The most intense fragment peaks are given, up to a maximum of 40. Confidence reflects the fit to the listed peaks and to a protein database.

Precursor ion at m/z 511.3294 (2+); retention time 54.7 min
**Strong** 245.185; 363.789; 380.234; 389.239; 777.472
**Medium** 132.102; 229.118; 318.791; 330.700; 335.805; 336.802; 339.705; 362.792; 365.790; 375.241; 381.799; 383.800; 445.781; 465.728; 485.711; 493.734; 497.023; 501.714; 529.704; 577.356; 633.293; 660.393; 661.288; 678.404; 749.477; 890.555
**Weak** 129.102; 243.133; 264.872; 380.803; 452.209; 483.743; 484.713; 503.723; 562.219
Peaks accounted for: y1 +L at 132.102, y2 +L at 245.185, b5 at 577.356, b6 +T at 678.404, b6^2+ at 339.705, b7 +V at 777.472, b7^2+ at 389.239, b8 +L at 890.555, b8^2+ at 445.781, b6-H2O at 660.393, b6-H2O^2+ at 330.700, b7-H2O^2+ at 380.234, a7 at 749.477
Hits:
1. GRHLLTVLL, 0.99
PTMs: none | Formula: C47H84N14O11 | Calculated mass: 1020.6444 Da | Share of listed intensity explained: 50% | Bonds covered: 4 of 8 | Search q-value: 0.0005 | Protein's organism: Homo sapiens | Measured neutral mass: 1020.644 Da

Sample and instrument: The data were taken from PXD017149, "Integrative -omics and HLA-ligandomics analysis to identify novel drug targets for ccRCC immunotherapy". The origin of the sample is Homo sapiens. Experimental condition: material: tumor tissue; clinical group: clear cell renal cell carcinoma; extract: HLA class I peptides (W6/32 immunoprecipitation). Peptides analyzed as is, no protease digest. Recorded with HCD fragmentation (instrument: LTQ Orbitrap).